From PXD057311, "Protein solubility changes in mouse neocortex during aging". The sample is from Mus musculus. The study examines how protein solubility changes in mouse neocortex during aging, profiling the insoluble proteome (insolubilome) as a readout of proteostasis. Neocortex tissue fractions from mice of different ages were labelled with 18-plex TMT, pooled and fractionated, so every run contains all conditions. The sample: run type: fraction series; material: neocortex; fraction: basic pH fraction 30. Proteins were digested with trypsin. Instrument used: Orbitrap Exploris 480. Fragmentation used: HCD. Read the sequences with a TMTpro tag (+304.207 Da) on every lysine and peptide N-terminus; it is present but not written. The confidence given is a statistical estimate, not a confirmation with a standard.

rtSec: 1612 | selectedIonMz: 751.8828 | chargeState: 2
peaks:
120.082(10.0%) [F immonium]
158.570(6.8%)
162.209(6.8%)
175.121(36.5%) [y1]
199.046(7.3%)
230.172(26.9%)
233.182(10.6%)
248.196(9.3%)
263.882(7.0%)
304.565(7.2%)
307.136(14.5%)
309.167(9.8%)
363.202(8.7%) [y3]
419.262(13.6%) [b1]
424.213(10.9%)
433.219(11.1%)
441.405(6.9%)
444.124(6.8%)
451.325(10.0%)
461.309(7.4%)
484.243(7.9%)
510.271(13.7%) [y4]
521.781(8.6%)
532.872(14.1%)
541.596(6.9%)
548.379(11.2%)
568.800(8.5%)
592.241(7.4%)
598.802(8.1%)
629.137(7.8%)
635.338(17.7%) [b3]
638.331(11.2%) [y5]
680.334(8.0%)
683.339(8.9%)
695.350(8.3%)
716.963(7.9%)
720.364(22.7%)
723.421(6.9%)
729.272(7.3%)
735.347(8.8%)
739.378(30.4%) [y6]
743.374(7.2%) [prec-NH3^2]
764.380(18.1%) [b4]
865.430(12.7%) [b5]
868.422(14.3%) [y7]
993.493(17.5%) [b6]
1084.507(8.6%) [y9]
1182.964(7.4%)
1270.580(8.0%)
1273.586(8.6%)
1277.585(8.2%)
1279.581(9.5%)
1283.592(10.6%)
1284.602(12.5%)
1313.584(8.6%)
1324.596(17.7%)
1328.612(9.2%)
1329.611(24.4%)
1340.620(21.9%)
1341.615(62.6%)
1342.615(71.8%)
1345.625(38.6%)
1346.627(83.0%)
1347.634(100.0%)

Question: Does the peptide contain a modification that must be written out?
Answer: The answer is no.

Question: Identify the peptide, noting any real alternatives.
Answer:
1) NSEETQFSTR - 0.99

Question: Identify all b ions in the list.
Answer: b1, b3, b4, b5 and b6.

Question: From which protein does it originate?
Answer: Cell growth regulator with RING finger domain protein 1 (Cgrrf1, Q8BMJ7), residues 46 to 55.

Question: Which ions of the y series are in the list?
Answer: y1, y3, y4, y5, y6, y7 and y9.

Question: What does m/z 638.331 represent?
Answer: m/z 638.331 is identified as y5, representing the last 5 residues (QFSTR), charge 1+.